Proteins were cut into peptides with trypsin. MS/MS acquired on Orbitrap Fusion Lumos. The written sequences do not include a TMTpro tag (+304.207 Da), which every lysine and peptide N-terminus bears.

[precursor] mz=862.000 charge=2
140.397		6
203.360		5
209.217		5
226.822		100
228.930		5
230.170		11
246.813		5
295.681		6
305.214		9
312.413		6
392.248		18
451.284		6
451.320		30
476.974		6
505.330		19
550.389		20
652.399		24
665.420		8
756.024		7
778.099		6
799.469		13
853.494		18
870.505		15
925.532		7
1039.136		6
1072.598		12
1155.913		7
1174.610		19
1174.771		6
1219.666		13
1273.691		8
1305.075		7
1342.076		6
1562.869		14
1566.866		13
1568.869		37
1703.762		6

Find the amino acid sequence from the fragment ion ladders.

The neutral mass of the precursor (m/z 862.000, 2+) is 1721.985 Da.

With water plus a proton (19.018) as the starting point, the y ladder from the C-terminus reads:
y1 451.320: +432.302 = K(+304.21)
y2 550.389: +99.069 = V
y3 665.420: +115.031 = D
y5 853.494: +188.074 = possibly G + M, or S + T (order not shown)
From the last y ion up to MH+: 869.50 = unidentified residues

b ions in order from the N-terminus, measured from a proton (1.007):
b1 392.248: +391.241 = S with the terminal +304.21
b2 505.330: +113.082 = L/I
b3 652.399: +147.069 = F
b4 799.469: +147.070 = F
b5 870.505: +71.036 = A

These singly charged ions give only part of the sequence: SLFFA(188.074 Da)DVK. Leu and Ile weigh the same, so both are written L.

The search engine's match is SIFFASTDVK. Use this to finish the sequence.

188.074 = ST (calculated 188.080)
Peptide mass: 1721.985 Da (calculated).

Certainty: 0.99
What each peak is: y1 = 451.32 | b3 = 652.40 | y2 = 550.39 | b2 = 505.33 | y5 = 853.49 | b1 = 392.25 | b5 = 870.51 | b4 = 799.47 | intact tag = 305.21 | y3 = 665.42